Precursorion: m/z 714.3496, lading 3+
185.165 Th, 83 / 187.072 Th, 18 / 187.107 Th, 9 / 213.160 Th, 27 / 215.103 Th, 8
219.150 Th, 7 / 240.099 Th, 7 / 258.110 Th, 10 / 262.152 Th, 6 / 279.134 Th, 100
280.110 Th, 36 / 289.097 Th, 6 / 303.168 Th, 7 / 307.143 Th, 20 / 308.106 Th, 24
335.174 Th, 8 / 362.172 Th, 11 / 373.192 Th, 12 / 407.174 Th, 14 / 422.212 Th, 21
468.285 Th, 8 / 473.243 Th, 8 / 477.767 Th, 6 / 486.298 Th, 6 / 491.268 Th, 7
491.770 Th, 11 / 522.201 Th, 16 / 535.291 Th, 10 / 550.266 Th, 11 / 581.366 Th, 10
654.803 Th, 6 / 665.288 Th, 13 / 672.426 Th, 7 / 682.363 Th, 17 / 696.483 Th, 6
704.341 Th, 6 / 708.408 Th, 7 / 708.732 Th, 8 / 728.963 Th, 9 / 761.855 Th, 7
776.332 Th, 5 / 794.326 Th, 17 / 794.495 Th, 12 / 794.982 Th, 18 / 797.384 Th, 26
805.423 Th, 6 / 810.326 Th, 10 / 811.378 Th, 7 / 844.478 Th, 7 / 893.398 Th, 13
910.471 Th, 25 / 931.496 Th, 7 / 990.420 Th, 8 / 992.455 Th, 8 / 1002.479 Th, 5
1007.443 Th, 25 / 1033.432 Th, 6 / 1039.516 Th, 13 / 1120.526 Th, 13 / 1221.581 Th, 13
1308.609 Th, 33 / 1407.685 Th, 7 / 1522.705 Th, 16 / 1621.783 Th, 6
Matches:
1. VIC[+57.0215]FVDVSTLNVEDKDC[+57.0215]K - 99%
PTMs: carbamidomethylation on C3 and carbamidomethylation on C17; Chemical formula: C91H149N23O32S2; Calculated mass: 2140.0180 Da; Bonds covered: 14 of 17; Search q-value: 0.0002
Ion assignments: 185.165: a2, 213.160: b2, 307.143: y2, 362.172: internal FVD, 373.192: b3, 407.174: internal C[+57.0215]FV, 522.201: internal C[+57.0215]FVD, 550.266: y4, 654.803: y11^2, 665.288: y5, 704.341: y12^2, 761.855: y13^2, 776.332: y6-H2O, 794.326: y6, 811.378: y14^2, 893.398: y7, 990.420: y8-NH3, 1007.443: y8, 1120.526: y9, 1221.581: y10, 1308.609: y11, 1407.685: y12, 1522.705: y13, 1621.783: y14
Further peaks fit a co-eluting peptide: GEEQC[+57.0215]QENQELDFISGMK, charge 3, m/z 714.64; its peaks: 187.072: b2, 335.174: y3, 535.291: y5, 682.363: y6, 797.384: y7, 910.471: y8, 1039.516: y9

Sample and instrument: The sample comes from Mustela nigripes. Digest: trypsin.